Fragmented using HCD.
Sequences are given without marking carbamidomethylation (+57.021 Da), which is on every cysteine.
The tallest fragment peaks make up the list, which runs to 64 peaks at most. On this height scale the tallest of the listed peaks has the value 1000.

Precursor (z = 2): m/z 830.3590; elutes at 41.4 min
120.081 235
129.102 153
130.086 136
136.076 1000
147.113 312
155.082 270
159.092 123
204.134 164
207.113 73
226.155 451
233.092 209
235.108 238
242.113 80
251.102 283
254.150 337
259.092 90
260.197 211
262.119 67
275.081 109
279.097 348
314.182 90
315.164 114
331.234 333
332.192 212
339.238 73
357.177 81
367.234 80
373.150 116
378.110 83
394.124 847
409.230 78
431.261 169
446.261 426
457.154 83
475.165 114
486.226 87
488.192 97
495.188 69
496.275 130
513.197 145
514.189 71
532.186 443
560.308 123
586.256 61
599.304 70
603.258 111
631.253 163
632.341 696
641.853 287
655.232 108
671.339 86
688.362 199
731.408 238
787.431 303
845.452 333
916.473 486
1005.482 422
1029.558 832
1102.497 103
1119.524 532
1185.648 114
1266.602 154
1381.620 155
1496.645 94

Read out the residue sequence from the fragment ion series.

For precursor m/z 830.3590 and charge 2+: neutral mass 1658.703 Da.

Starting from water plus a proton (19.018), the y series reads from the C-terminus:
y1 147.113: +128.095 = K
y2 260.197: +113.084 = L/I
y3 331.234: +71.037 = A
y4 446.261: +115.027 = D
y5 632.341: +186.080 = W
y6 731.408: +99.067 = V
y7 845.452: +114.044 = N
y8 1005.482: +160.030 = C(+57.02)
y9 1119.524: +114.042 = N
y10 1266.602: +147.078 = F
y11 1381.620: +115.018 = D
y12 1496.645: +115.025 = D
From: last y ion; to: whole peptide (MH+); difference: 163.07 = Y

b ions, from the N-terminus, starting at a proton (1.007):
b2 279.097: +278.090 = a gap that fits D + Y, or F + M, or M + M(+15.99) (order open)
b3 394.124: +115.027 = D
b5 655.232: +261.108 = a gap that fits F + N (order open)

It matches YDDFNCNVWDALK, which is 1658.704 Da by calculation. Caveat: nothing in these steps tells L from I.

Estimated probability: 99%
What each peak is: 147.113 is y1; 260.197 is y2; 331.234 is y3; 446.261 is y4; 632.341 is y5; 731.408 is y6; 845.452 is y7; 1005.482 is y8; 1119.524 is y9; 1266.602 is y10; 1381.620 is y11; 1496.645 is y12; 279.097 is b2; 394.124 is b3; 655.232 is b5; 129.102 is y1-H2O; 130.086 is y1-NH3; 1102.497 is y9-NH3; 251.102 is a2; 262.119 is int. FN; 275.081 is int. NC; 373.150 is int. WDA; 488.192 is int. NCNV; 120.081 is imm F; 136.076 is imm Y; 159.092 is imm W